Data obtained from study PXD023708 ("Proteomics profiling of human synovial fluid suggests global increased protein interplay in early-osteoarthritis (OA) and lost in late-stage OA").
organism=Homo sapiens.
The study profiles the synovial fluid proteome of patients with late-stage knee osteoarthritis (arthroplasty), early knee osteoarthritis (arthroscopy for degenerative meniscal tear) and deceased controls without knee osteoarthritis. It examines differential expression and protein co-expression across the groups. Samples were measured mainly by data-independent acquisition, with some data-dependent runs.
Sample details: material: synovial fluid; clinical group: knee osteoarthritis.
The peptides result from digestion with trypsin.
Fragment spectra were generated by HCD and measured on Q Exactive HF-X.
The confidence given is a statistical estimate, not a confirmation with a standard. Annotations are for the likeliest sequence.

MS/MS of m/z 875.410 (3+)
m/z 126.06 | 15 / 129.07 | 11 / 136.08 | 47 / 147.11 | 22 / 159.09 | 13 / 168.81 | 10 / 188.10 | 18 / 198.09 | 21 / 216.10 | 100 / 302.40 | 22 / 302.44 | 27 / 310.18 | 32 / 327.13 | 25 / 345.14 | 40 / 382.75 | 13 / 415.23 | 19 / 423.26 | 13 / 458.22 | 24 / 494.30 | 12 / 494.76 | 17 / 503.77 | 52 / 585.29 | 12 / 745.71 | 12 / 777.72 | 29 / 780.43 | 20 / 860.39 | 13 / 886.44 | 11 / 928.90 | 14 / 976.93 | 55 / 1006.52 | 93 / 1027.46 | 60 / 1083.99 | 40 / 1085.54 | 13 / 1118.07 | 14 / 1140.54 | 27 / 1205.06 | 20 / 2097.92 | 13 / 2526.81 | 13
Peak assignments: {"immonium Y": 136.08, "y1": 147.11, "immonium W": 159.09, "a2": 188.10, "b2-H2O": 198.09, "b2": 216.10, "y2": 310.18, "b3-H2O": 327.13, "b3": 345.14, "y3": 423.26, "b4": 458.22, "y4": 494.30, "y9-H2O++": 494.76, "y9++": 503.77, "y10++": 585.29, "y7": 780.43, "y17++": 976.93, "y9": 1006.52, "y18++": 1027.46, "y19++": 1083.99, "y20++": 1140.54, "y21++": 1205.06}
Sequence: NTEILTGSWSDQTYPEGTQAIYK with a sodium ion in place of a proton (+21.982 Da); the site is not settled, probability 0.90
Organism: Homo sapiens
Observed mass: 2623.208 Da